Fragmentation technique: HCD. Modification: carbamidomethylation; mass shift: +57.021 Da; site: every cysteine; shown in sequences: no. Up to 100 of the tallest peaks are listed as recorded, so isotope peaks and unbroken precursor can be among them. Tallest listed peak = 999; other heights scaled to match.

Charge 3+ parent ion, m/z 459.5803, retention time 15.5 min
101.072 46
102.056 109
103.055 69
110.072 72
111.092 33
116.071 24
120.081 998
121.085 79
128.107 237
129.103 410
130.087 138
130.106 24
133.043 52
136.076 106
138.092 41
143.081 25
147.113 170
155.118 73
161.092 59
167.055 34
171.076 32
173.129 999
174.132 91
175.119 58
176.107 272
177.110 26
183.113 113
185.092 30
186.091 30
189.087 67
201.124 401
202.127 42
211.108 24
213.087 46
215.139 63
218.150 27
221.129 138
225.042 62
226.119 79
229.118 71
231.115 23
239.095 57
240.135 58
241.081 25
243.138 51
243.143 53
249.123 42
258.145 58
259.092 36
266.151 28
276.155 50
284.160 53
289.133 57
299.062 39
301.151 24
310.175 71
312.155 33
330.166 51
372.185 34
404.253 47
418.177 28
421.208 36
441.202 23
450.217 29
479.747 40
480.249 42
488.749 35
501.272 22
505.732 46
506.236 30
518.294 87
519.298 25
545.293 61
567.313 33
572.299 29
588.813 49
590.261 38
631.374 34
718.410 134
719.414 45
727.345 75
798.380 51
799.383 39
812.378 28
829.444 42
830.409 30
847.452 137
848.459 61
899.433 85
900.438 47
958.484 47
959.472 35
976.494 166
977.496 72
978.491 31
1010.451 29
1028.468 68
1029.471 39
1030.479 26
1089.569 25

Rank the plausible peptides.
VTSLEESLNKEK [high, 99%]

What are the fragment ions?
y1 +K 147.11 | y2 +E 276.16 | y3 +K 404.25 | y4 +N 518.29 | y5 +L 631.37 | y6 +S 718.41 | y7 +E 847.45 | y8 +E 976.49 | y8²⁺ 488.75 | y9 +L 1089.57 | y9²⁺ 545.29 | y10²⁺ +S 588.81 | b2 +VT 201.12 | y1-H2O 129.10 | y1-NH3 130.09 | y2-H2O 258.15 | y4-NH3 501.27 | y7-H2O 829.44 | y8-H2O 958.48 | y8-NH3 959.47 | y8-H2O²⁺ 479.75 | b2-H2O 183.11 | a2 173.13 | int SLE-H2O 312.16 | int SLE 330.17 | int NKE 372.19 | Imm-E 102.06 | y1-H2O 13C 130.11 | a2 13C 174.13 | b2 13C 202.13 | y8-H2O²⁺ 13C 480.25 | y4 13C 519.30 | y6 13C 719.41 | y7 13C 848.46 | y8 13C 977.50

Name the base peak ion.
Ion: a2. m/z: 173.129. Corresponds to the first 2 residues (VT), charge 1+, minus CO.

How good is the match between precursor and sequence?
Error -0.3 ppm vs. calculated m/z 459.5804.

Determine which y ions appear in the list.
y1, y2, y3, y4, y5, y6, y7, y8, y9 and y10.

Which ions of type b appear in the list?
b2.